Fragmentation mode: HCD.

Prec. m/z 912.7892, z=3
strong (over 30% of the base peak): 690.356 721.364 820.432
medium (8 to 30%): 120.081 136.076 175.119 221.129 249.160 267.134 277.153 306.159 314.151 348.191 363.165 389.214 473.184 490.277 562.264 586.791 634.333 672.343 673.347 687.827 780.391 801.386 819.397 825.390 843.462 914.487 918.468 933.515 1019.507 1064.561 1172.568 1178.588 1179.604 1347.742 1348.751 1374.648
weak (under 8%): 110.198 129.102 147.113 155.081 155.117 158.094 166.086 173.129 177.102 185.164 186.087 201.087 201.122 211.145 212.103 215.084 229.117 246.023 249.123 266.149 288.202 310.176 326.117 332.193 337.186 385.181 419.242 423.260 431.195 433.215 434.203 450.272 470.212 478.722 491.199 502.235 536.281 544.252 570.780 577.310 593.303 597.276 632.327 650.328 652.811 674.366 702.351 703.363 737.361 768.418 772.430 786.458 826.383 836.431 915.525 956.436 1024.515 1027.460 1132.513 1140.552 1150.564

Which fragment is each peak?
120.081: imm. F; 129.102: y1-H2O; 136.076: imm. Y; 147.113: y1; 249.160: a2; 277.153: b2; 332.193: y3; 348.191: b3; 389.214: y4; 431.195: internal-IDMA; 536.281: y5; 544.252: internal-PGFGGQ; 593.303: y6; 597.276: internal-PWANQ; 673.347: y13-NH3++; 674.366: a6; 690.356: y7; 702.351: b6; 801.386: y8-H2O; 819.397: y8; 918.468: y9; 1019.507: y10; 1150.564: y11; 1172.568: b10; 1374.648: b12

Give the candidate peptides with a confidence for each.
YLAPWANQIDMALVMTVEPGFGGQK, 99%

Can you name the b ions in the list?
b2, b3, b6, b10 and b12.

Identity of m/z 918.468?
It is y9 at m/z 918.468: the last 9 residues (VEPGFGGQK), charge 1+.

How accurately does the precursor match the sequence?
theoretical_mz=912.7890; error=+0.2 ppm.

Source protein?
Ribulose-phosphate 3-epimerase (RPE, Q96AT9), residues 127 to 151.